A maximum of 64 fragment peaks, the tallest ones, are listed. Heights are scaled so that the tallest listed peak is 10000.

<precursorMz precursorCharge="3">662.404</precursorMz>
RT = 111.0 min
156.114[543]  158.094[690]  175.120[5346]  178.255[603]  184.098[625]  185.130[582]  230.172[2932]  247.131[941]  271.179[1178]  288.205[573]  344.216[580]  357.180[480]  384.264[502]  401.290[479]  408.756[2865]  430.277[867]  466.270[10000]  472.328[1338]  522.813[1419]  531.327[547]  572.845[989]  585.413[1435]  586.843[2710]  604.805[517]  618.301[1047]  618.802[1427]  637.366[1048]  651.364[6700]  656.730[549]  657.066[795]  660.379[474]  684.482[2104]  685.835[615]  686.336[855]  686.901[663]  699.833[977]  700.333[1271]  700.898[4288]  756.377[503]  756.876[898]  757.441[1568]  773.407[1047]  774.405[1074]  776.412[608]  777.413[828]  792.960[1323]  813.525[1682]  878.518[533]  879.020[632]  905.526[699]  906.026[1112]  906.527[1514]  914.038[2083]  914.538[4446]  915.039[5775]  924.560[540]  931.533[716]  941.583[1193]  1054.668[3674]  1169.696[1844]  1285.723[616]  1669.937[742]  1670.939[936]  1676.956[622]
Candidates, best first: {"[TMT6plex]-NK[TMT6plex]DDLQEVIALLR": 0.99}
PTMs: a TMT 6/10/11-plex tag on the N-terminus and a TMT 6/10/11-plex tag on K2
Chemical formula: C82[13C]8H155N21[15N]2O26
Theoretical neutral mass: 1984.1723 Da
Explained intensity: 61%
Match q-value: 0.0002
Precursor neutral mass: 1984.190 Da
Order not shown by the fragments: K2-D3
Annotation:
m/z 466.270: b4 2+
m/z 651.364: b7 2+
m/z 175.120: y1
m/z 700.898: b8 2+
m/z 1054.668: y9
m/z 230.172: cleaved tag
m/z 408.756: b3 2+
m/z 586.843: b6 2+
m/z 684.482: y6
m/z 1169.696: y10
m/z 813.525: y7
m/z 757.441: b9 2+
m/z 585.413: y5
m/z 522.813: b5 2+
m/z 472.328: y4
m/z 792.960: b10 2+
m/z 941.583: y8
m/z 271.179: y2-NH3
m/z 657.066: p-NH3 3+ M+1
m/z 931.533: b4
m/z 158.094: y1-NH3
m/z 185.130: int. IA
m/z 344.216: b1
m/z 288.205: y2
m/z 656.730: p-NH3 3+
m/z 924.560: y8-NH3
m/z 384.264: y3-NH3
m/z 357.180: int. DLQ
m/z 401.290: y3

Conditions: Taxonomy: Desulfitobacterium hafniense DCB-2. Sample details: strain: DCB-2; material: cells; extract: OFF-Gel peptide fraction; fraction: 01. Digestion: trypsin. Spectra from Orbitrap Fusion Lumos, fragmentation method HCD.